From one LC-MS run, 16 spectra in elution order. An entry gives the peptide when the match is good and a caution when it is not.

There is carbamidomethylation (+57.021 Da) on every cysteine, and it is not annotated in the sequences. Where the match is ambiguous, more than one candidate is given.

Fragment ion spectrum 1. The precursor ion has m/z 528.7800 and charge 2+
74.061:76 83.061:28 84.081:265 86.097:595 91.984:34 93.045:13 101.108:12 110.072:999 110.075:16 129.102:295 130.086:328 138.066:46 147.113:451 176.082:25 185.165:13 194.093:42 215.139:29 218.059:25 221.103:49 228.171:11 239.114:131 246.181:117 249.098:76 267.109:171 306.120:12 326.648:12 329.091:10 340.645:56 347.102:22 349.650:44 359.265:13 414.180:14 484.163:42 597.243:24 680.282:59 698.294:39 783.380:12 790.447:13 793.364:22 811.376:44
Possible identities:
1) HEGCLTLVK | 99%
Formula: C45H77N13O14S
Interpreted peaks: 74.061 [T immonium]; 84.081 [K-NH3 immonium]; 86.097 [L/I immonium]; 101.108 [K immonium]; 110.072 [H immonium]; 129.102 [y1-H2O]; 130.086 [y1-NH3]; 147.113 [y1]; 215.139 [int LT]; 218.059 [int GC]; 228.171 [y2-H2O]; 239.114 [a2]; 246.181 [y2]; 249.098 [b2-H2O]; 267.109 [b2]; 306.120 [b3-H2O]; 329.091 [int EGC-H2O]; 340.645 [b6-H2O^2+]; 347.102 [int EGC]; 349.650 [b6^2+]; 359.265 [y3]; 484.163 [b4]; 597.243 [b5]; 680.282 [b6-H2O]; 698.294 [b6]; 783.380 [a7]; 790.447 [y7]; 793.364 [b7-H2O]; 811.376 [b7]

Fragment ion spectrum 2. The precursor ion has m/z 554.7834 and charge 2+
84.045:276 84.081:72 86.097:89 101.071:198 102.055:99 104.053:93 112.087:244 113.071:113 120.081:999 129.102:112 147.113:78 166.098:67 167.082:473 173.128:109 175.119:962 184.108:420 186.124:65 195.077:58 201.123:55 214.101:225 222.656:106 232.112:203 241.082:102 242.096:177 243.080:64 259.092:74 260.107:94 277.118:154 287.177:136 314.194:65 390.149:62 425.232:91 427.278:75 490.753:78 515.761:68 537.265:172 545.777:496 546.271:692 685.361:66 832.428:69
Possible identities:
1) QMFEEIRR | 99%
Formula: C47H77N15O14S
Interpreted peaks: 84.045 [E-H2O immonium]; 86.097 [L/I immonium]; 101.071 [a1]; 102.055 [E immonium]; 104.053 [M immonium]; 112.087 [R-NH3 immonium]; 120.081 [F immonium]; 175.119 [y1]; 232.112 [a2]; 241.082 [int EE-H2O]; 242.096 [b2-H2O]; 243.080 [b2-NH3]; 259.092 [int EE]; 260.107 [b2]; 277.118 [int FE]; 287.177 [y4^2+]; 314.194 [y2-NH3]; 390.149 [b3-NH3]; 425.232 [y6^2+]; 427.278 [y3-NH3]; 490.753 [y7^2+]; 545.777 [p-H2O^2+]; 546.271 [p-NH3^2+]; 685.361 [y5-NH3]; 832.428 [y6-NH3]

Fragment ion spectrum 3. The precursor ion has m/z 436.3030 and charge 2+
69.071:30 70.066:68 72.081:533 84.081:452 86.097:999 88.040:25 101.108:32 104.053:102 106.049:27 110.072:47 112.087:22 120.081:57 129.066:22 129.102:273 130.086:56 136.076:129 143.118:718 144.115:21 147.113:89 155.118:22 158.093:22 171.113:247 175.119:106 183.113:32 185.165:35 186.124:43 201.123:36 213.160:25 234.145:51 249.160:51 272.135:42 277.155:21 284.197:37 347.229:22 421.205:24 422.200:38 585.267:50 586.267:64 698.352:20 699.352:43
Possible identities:
1) KALVILSK | 70%
2) VAIKIISK | 20%
Interpreted peaks, assuming the first: 72.081 [V immonium]; 84.081 [K-NH3 immonium]; 86.097 [L/I immonium]; 101.108 [a1]; 129.102 [y1-H2O]; 130.086 [y1-NH3]; 147.113 [y1]; 183.113 [b2-NH3]; 234.145 [y2]; 284.197 [int ALV]; 347.229 [y3]

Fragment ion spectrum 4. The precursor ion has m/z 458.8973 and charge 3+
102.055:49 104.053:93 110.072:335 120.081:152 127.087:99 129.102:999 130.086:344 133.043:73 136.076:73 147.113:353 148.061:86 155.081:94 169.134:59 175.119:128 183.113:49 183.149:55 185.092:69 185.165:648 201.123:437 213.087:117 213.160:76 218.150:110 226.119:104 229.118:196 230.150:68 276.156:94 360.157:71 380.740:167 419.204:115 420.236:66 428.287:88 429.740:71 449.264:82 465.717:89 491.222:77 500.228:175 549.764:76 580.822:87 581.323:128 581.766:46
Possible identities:
1) VIDLMAHM[Oxidation]ATKE | 50%
2) VIDLM[Oxidation]AHMATKE | 40%
Interpreted peaks, assuming the first: 102.055 [E immonium]; 104.053 [M immonium]; 110.072 [H immonium]; 148.061 [y1]; 185.165 [a2]; 213.160 [b2]; 276.156 [y2]; 360.157 [int DLM]; 549.764 [y10-CH4SO^2+]; 581.766 [y10^2+]

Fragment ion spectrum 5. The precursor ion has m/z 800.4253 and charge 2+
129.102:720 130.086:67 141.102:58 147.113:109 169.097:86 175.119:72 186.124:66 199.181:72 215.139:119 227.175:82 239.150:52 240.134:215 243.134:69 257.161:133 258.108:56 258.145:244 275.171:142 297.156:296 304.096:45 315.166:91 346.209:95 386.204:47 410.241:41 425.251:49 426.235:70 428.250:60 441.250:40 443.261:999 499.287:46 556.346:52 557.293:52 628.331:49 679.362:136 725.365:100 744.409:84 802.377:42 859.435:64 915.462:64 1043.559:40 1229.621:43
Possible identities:
1) LEKGEAIDGMIPAQK | 99%
Formula: C69H118N18O23S
Interpreted peaks: 129.102 [y1-H2O]; 130.086 [y1-NH3]; 141.102 [int PA-CO]; 147.113 [y1]; 169.097 [int PA]; 186.124 [int KG]; 215.139 [a2]; 243.134 [b2]; 257.161 [y2-H2O]; 258.108 [int GEA]; 258.145 [y2-NH3]; 275.171 [y2]; 297.156 [int PAQ]; 304.096 [int DGM]; 315.166 [int EKG]; 346.209 [y3]; 386.204 [int KGEA]; 410.241 [b4-H2O]; 425.251 [y4-H2O]; 426.235 [y4-NH3]; 428.250 [b4]; 443.261 [y4]; 556.346 [y5]; 557.293 [b5]; 628.331 [b6]; 679.362 [y13^2+]; 744.409 [y7]; 859.435 [y8]; 1043.559 [y10]; 1229.621 [y12]

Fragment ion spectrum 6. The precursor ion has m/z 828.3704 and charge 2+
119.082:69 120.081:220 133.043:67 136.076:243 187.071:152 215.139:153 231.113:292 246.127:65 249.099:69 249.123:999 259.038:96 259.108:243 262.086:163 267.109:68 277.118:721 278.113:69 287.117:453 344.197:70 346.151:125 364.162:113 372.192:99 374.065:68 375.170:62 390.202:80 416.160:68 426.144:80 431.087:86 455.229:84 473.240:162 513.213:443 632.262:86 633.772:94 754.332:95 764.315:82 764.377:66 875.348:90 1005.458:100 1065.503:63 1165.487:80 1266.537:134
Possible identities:
1) EFITCLQNHPEHM | 99%
Formula: C71H106N20O22S2
Interpreted peaks: 120.081 [F immonium]; 133.043 [C(cam) immonium]; 215.139 [int IT]; 249.099 [int EH-H2O]; 249.123 [a2]; 259.108 [b2-H2O]; 262.086 [int TC]; 267.109 [int EH]; 277.118 [b2]; 287.117 [y2]; 346.151 [int HPE-H2O]; 364.162 [int HPE]; 372.192 [b3-H2O]; 375.170 [int ITC]; 390.202 [b3]; 416.160 [y3]; 473.240 [b4-H2O]; 513.213 [y4]; 632.262 [y5-H2O]; 633.772 [y10^2+]; 764.315 [y6]; 875.348 [y7-NH3]; 1005.458 [y8]; 1165.487 [y9]; 1266.537 [y10]

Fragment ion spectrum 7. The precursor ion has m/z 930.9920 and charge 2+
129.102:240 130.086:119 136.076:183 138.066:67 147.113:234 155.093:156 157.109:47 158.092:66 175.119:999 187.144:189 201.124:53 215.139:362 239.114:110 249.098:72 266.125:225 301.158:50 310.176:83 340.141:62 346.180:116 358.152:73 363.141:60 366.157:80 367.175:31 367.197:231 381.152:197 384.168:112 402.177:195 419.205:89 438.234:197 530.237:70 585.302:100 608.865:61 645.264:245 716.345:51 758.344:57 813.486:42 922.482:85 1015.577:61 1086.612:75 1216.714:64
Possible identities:
1) YTHQDIAMATITALRR | 90%
Formula: C80H133N25O24S
Interpreted peaks: 136.076 [Y immonium]; 157.109 [y1-H2O]; 158.092 [y1-NH3]; 175.119 [y1]; 187.144 [int TI-CO]; 215.139 [int TI]; 239.114 [int TH]; 266.125 [int HQ]; 367.175 [int THQ]; 381.152 [int HQD]; 384.168 [b3-H2O]; 402.177 [b3]; 530.237 [b4]; 608.865 [y11^2+]; 645.264 [b5]; 758.344 [b6]; 813.486 [y7-NH3]; 922.482 [p-NH3^2+]; 1015.577 [y9-NH3]; 1086.612 [y10-NH3]; 1216.714 [y11]

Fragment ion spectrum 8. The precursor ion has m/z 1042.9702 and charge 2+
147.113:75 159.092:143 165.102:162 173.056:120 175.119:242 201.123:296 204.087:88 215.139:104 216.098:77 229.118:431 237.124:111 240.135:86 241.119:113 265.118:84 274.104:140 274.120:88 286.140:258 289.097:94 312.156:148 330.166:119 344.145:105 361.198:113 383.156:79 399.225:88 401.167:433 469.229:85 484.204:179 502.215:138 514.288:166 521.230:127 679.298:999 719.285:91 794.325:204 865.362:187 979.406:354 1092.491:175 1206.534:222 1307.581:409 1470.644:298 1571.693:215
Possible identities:
1) GDLDLTYTNLNADGTCWR | 99%
Formula: C88H133N25O32S
Interpreted peaks: 159.092 [W immonium]; 173.056 [b2]; 175.119 [y1]; 201.123 [int DL-CO]; 215.139 [int LT]; 216.098 [int TN]; 229.118 [int DL]; 237.124 [int TY-CO]; 265.118 [int TY]; 274.104 [int DGT]; 286.140 [b3]; 312.156 [int DLT-H2O]; 330.166 [int DLT]; 344.145 [int DLD]; 361.198 [y2]; 383.156 [b4-H2O]; 401.167 [b4]; 521.230 [y3]; 679.298 [y5]; 794.325 [y6]; 865.362 [y7]; 979.406 [y8]; 1092.491 [y9]; 1206.534 [y10]; 1307.581 [y11]; 1470.644 [y12]; 1571.693 [y13]

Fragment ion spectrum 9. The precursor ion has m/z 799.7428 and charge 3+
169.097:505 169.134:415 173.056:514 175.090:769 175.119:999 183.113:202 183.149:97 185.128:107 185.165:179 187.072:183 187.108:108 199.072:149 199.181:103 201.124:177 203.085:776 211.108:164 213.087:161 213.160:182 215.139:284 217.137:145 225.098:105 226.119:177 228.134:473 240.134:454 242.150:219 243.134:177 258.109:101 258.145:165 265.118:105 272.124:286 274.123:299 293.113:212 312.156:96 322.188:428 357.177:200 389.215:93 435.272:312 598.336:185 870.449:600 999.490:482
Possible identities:
1) AMAFGVSHNVTGLIEGSQYLFR | 90%
Formula: C108H165N29O31S
Interpreted peaks: 169.097 [int VS-H2O]; 175.090 [a2]; 175.119 [y1]; 183.113 [int VT-H2O]; 187.072 [int EG]; 187.108 [int VS]; 201.124 [int VT]; 203.085 [b2]; 215.139 [int IE-CO]; 225.098 [int SH]; 240.134 [int VTG-H2O]; 243.134 [int IE]; 258.145 [int VTG]; 274.123 [b3]; 322.188 [y2]; 435.272 [y3]; 598.336 [y4]; 870.449 [y7]; 999.490 [y8]

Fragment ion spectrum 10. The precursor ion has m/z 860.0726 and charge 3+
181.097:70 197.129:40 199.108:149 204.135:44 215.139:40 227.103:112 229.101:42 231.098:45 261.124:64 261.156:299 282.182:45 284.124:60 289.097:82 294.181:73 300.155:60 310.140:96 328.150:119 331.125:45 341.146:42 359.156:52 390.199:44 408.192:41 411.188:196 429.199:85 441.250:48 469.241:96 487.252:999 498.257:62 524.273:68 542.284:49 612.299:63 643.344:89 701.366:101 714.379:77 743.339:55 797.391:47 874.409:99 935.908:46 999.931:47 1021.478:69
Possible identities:
1) AAMPTETIPALTDNMFCAGVPEGGK | 90%
Formula: C110H176N28O37S3
Interpreted peaks: 181.097 [int PT-H2O]; 197.129 [int VP]; 199.108 [int PT]; 204.135 [y2]; 215.139 [int TI]; 227.103 [int PE]; 229.101 [int MP]; 231.098 [int TE]; 261.156 [y3]; 282.182 [int IPA]; 284.124 [int PEG]; 289.097 [int CAG]; 310.140 [int PTE-H2O]; 328.150 [int PTE]; 331.125 [int TDN]; 341.146 [int PEGG]; 390.199 [y4]; 429.199 [y9-NH3^2+]; 469.241 [y5-H2O]; 487.252 [y5]; 498.257 [int PALTD]; 542.284 [int PTETI]; 612.299 [int PALTDN]; 643.344 [y7]; 714.379 [y8]; 797.391 [b8-H2O]; 874.409 [y9]; 1021.478 [y10]

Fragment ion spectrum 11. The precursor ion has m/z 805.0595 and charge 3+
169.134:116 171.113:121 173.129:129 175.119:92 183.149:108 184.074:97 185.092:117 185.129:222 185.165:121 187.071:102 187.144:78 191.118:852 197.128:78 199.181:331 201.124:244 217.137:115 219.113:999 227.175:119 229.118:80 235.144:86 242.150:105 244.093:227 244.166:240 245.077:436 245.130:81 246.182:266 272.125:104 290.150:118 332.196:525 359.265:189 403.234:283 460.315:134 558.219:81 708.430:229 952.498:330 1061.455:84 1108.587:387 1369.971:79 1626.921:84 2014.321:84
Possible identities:
1) AFLAAGDADGDGMIGVDEFTTLVK | 90%
Formula: C106H165N25O37S
Interpreted peaks: 171.113 [int IG]; 185.129 [int LA]; 187.071 [int DA]; 191.118 [a2]; 217.137 [int MI-CO]; 219.113 [b2]; 244.093 [int AGD]; 245.077 [int DE]; 245.130 [int MI]; 246.182 [y2]; 272.125 [int GVD]; 332.196 [b3]; 359.265 [y3]; 403.234 [b4]; 460.315 [y4]; 708.430 [y6]; 952.498 [y8]; 1061.455 [b12]; 1108.587 [y10]

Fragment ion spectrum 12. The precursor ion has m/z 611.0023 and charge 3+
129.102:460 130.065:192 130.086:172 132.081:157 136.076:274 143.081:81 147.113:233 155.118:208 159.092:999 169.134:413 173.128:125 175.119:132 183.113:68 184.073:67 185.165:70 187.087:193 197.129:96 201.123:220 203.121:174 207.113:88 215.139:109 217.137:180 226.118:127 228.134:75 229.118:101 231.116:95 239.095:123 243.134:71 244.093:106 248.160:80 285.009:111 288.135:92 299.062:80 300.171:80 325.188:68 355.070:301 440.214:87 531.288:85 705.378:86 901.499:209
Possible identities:
1) VMLTWLWPVQDTITK | 90%
Formula: C87H135N19O22S
Interpreted peaks: 129.102 [y1-H2O]; 130.086 [y1-NH3]; 147.113 [y1]; 159.092 [W immonium]; 203.121 [a2]; 231.116 [b2]; 248.160 [y2]; 325.188 [int PVQ]; 440.214 [int PVQD]; 705.378 [y6]; 901.499 [y8]

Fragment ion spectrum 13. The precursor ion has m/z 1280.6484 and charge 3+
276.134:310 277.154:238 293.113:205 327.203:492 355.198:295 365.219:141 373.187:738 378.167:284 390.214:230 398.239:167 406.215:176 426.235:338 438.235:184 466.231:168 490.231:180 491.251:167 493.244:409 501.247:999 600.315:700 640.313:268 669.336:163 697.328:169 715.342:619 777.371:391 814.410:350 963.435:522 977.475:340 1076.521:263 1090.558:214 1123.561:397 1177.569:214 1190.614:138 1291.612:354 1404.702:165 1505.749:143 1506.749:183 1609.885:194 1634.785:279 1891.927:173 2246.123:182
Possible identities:
1) LVPQFQVDVYIYEPSGIASVETLNTLGEHFSGMAK | 90%
Formula: C175H267N41O54S
Interpreted peaks: 355.198 [int PSGI]; 373.187 [int PQF]; 378.167 [int DVY]; 406.215 [y4]; 426.235 [int PSGIA]; 490.231 [int FQVD]; 491.251 [int DVYI]; 493.244 [y5]; 501.247 [int PQFQ]; 600.315 [int PQFQV]; 640.313 [y6]; 715.342 [int PQFQVD]; 777.371 [y7]; 963.435 [y9]; 1076.521 [y10]; 1123.561 [y22^2+]; 1177.569 [y11]; 1291.612 [y12]; 1404.702 [y13]; 1505.749 [y14]; 1506.749 [y14 13C]; 1634.785 [y15]; 1891.927 [y18]; 2246.123 [y22]

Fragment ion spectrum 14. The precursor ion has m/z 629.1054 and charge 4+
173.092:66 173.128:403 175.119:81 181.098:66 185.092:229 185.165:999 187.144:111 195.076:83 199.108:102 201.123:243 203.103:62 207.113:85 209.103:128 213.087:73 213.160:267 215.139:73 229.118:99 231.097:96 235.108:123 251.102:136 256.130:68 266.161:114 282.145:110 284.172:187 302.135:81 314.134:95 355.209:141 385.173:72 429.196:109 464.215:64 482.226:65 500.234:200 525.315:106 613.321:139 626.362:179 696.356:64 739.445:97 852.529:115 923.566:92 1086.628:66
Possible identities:
1) LVPTTEAITVETTAYALLTAVAHK | 90%
Formula: C114H189N27O36
Interpreted peaks: 185.165 [a2]; 213.160 [b2]; 266.161 [y2-H2O]; 284.172 [y2]; 302.135 [int TEA]; 355.209 [y3]; 429.196 [int PTTE]; 500.234 [int PTTEA]; 525.315 [y5]; 613.321 [int PTTEAI]; 626.362 [y6]; 739.445 [y7]; 852.529 [y8]; 923.566 [y9]; 1086.628 [y10]

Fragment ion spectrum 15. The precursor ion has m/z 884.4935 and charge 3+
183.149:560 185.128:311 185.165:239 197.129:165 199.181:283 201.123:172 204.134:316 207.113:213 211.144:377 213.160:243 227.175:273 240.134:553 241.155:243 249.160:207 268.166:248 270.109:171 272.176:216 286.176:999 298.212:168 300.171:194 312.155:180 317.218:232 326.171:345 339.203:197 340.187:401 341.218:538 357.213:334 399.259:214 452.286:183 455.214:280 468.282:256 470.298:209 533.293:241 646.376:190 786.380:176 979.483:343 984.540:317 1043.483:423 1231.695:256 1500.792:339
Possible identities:
1) TAILAVDPIEKPGDPIDFIISEIGK | 90%
Formula: C122H199N27O38
Interpreted peaks: 204.134 [y2]; 268.166 [b3-H2O]; 270.109 [int PGD]; 286.176 [b3]; 298.212 [int AIL]; 312.155 [int VDP]; 317.218 [y3]; 326.171 [int DPI]; 340.187 [int PIE]; 399.259 [b4]; 452.286 [b5-H2O]; 455.214 [int DPIE]; 468.282 [int PIEK]; 470.298 [b5]; 533.293 [y5]; 646.376 [y6]; 984.540 [y18^2+]; 1231.695 [y11]; 1500.792 [y14]

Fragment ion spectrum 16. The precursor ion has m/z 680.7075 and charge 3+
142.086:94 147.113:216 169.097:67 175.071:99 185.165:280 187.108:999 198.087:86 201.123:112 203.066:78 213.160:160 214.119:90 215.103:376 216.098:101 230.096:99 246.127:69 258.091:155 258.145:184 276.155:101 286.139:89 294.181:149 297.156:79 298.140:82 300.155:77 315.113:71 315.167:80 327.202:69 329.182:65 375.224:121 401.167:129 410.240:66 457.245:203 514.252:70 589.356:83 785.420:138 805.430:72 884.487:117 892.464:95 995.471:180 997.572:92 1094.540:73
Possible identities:
1) DSLNSNTVLVLVNTIYFK | 90%
Formula: C93H150N22O29
Interpreted peaks: 147.113 [y1]; 175.071 [a2]; 203.066 [b2]; 294.181 [y2]; 297.156 [int SLN-H2O]; 298.140 [b3-H2O]; 315.167 [int SLN]; 327.202 [int LVN]; 329.182 [int NTI]; 457.245 [y3]; 785.420 [y6]; 884.487 [y7]; 997.572 [y8]

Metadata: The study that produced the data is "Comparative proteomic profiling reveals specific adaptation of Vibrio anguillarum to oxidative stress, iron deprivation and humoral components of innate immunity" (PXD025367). Recorded for this sample: organism: Vibrio anguillarum. Digestion enzyme: trypsin. Mass spectrometer Q Exactive, fragmentation HCD.